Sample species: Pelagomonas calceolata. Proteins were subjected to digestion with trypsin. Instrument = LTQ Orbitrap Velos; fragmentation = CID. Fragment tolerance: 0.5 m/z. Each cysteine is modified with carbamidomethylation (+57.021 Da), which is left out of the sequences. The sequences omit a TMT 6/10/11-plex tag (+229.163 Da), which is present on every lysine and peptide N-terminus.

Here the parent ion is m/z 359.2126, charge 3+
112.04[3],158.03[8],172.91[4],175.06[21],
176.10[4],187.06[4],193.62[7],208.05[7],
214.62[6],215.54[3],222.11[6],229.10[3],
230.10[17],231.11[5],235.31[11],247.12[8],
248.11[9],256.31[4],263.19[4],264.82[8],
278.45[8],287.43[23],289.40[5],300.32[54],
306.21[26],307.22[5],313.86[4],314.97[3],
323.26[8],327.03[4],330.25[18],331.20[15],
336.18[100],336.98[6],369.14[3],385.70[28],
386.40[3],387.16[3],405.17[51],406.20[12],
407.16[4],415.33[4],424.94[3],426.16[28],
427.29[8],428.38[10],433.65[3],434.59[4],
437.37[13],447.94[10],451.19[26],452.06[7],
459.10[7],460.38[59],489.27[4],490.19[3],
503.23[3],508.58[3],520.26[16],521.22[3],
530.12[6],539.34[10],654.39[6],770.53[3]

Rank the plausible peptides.
RGLDVMR
Certainty: confident, 99%

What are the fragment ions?
y1: 175.06
y2: 306.21
b4++: 336.18
b5++: 385.70
y3: 405.17
y3 M+1: 406.20
a2: 415.33
b2-NH3: 426.16
b2-NH3 M+1: 427.29
b6++: 451.19
y4: 520.26
y4 M+1: 521.22
b3-NH3: 539.34
b5: 770.53